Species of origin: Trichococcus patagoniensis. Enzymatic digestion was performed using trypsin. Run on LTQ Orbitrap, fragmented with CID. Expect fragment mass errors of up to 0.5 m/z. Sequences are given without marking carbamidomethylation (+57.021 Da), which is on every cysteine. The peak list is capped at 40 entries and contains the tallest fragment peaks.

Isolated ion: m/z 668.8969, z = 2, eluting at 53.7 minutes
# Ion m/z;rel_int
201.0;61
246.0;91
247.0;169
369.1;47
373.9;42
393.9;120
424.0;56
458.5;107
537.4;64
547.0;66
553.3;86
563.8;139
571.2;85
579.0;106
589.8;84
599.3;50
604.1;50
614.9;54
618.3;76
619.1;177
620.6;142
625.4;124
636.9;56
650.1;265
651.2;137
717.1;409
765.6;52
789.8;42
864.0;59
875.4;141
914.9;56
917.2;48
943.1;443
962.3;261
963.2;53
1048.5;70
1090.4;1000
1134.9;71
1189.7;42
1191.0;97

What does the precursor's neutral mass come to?
(m/z − 1.00728) × 2 = 1335.779 Da.

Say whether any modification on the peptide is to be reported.
Yes. To be listed: oxidation on M2.

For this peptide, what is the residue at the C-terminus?
K (lysine).

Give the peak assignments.
373.9 (y3 +LNK), 943.1 (y8), 1090.4 (y9 +F), 619.1 (y10(2+) +M(ox)), 247.0 (b2 +VM(ox)), 393.9 (b3 +F), 604.1 (b5 +PL), 717.1 (b6 +I), 1048.5 (a9)

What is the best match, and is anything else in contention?
1. VM(ox)FPLIFVLNK: 99%

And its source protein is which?
CBS domain containing-hemolysin-like protein (C8U37_10130, A0A2T5IQU8), residues 149 to 159.

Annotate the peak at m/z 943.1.
The peak at m/z 943.1 comes from y8, that is, the last 8 residues (PLIFVLNK), charge 1+.

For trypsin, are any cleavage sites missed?
No missed sites.

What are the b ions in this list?
b2, b3, b5 and b6.